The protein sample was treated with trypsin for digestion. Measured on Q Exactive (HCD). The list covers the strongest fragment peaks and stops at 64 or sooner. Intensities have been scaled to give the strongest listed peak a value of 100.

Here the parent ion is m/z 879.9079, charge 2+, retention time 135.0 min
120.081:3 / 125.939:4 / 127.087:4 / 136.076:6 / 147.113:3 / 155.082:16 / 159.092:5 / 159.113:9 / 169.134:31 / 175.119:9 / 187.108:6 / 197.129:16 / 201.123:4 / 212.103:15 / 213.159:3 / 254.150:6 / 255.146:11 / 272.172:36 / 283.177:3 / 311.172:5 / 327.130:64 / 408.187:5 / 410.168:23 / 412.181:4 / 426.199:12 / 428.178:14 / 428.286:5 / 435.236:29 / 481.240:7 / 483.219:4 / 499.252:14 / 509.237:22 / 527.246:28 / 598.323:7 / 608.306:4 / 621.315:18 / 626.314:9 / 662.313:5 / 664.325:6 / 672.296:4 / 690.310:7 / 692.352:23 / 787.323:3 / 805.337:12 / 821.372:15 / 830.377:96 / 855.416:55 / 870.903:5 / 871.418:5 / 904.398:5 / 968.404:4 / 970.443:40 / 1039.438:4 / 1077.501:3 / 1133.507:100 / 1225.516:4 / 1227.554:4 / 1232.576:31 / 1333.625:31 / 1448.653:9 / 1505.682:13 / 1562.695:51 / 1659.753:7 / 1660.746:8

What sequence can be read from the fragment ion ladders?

The precursor appears at m/z 879.9079 with charge 2+; its neutral mass is 1757.801 Da.

y series (read from the C-terminus; start 19.018, water plus a proton):
y1 175.119: +156.101 = R
y2 272.172: +97.053 = P
y3 435.236: +163.064 = Y
y4 621.315: +186.079 = W
y5 692.352: +71.037 = A
y6 855.416: +163.064 = Y
y7 970.443: +115.027 = D
y8 1133.507: +163.064 = Y
y9 1232.576: +99.069 = V
y10 1333.625: +101.049 = T
y11 1448.653: +115.028 = D
y12 1505.682: +57.029 = G
y13 1562.695: +57.013 = G
y14 1659.753: +97.058 = P
Last y -> MH+ (whole peptide): 99.06 = V

In the b series, reading runs from the N-terminus and begins at a proton (1.007):
b2 197.129: +196.122 = a gap that may be P + V (this step gives no order)
b3 254.150: +57.021 = G
b4 311.172: +57.022 = G
b5 426.199: +115.027 = D
b6 527.246: +101.047 = T
b7 626.314: +99.068 = V
b9 904.398: +278.084 = a gap that may be D + Y, or M + M(+15.99) (this step gives no order)

VPGGDTVYDYAWYPR is the matched peptide, and its calculated mass is 1757.805 Da.

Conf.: 0.99
Peak assignments: 127.087 internal-PG-CO | 136.076 immonium Y | 155.082 internal-PG | 159.092 immonium W | 169.134 a2 | 175.119 y1 | 197.129 b2 | 201.123 internal-TV | 212.103 internal-PGG | 254.150 b3 | 255.146 y2-NH3 | 272.172 y2 | 283.177 a4 | 311.172 b4 | 327.130 internal-PGGD | 408.187 b5-H2O | 426.199 b5 | 428.178 internal-PGGDT | 435.236 y3 | 499.252 a6 | 509.237 b6-H2O | 527.246 b6 | 598.323 a7 | 608.306 b7-H2O | 621.315 y4 | 626.314 b7 | 692.352 y5 | 821.372 y14-H2O²⁺ | 830.377 y14²⁺ | 855.416 y6 | 870.903 parent-H2O²⁺ | 904.398 b9 | 970.443 y7 | 1133.507 y8 | 1232.576 y9 | 1333.625 y10 | 1448.653 y11 | 1505.682 y12 | 1562.695 y13 | 1659.753 y14 | 1660.746 y14+i